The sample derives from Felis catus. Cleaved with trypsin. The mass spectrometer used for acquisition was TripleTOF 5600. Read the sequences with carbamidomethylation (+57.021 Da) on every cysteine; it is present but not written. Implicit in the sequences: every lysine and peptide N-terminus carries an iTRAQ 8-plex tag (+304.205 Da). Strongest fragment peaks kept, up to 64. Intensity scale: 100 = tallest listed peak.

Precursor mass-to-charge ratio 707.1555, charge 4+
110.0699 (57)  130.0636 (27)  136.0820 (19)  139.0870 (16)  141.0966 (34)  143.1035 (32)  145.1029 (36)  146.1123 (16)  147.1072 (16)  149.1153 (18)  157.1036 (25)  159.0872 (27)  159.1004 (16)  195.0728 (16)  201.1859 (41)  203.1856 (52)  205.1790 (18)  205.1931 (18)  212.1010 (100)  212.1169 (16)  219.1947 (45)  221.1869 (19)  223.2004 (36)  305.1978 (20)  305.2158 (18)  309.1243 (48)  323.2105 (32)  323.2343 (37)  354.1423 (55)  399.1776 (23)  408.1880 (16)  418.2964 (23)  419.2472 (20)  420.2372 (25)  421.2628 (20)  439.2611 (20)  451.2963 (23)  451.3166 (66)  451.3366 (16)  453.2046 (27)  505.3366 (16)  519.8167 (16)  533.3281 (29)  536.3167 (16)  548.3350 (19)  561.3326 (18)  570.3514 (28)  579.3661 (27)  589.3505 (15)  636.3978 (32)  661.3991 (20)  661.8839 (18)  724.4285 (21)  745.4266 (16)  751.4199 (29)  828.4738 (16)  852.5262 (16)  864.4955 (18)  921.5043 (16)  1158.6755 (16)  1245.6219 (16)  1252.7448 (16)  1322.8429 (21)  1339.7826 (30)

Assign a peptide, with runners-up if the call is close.
KDSVTLSWEPPLIDGGAK
Certainty: 0.98
Close rivals: none found

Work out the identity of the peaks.
- imm W, 159.0872
- y1, 451.3166
- y2-NH3, 505.3366
- b4++, 519.8167
- b5-H2O++, 561.3326
- b5++, 570.3514
- y3, 579.3661
- y4, 636.3978
- b7-H2O++, 661.3991
- b7-NH3++, 661.8839
- y5, 751.4199
- b2, 852.5262
- y6, 864.4955
- b6, 1252.7448
- b7, 1339.7826

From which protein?
Titin (TTN, A0ABI8A553), residues 27355 to 27372.

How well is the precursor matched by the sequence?
Theoretical m/z 707.1598; mass error -6.1 ppm.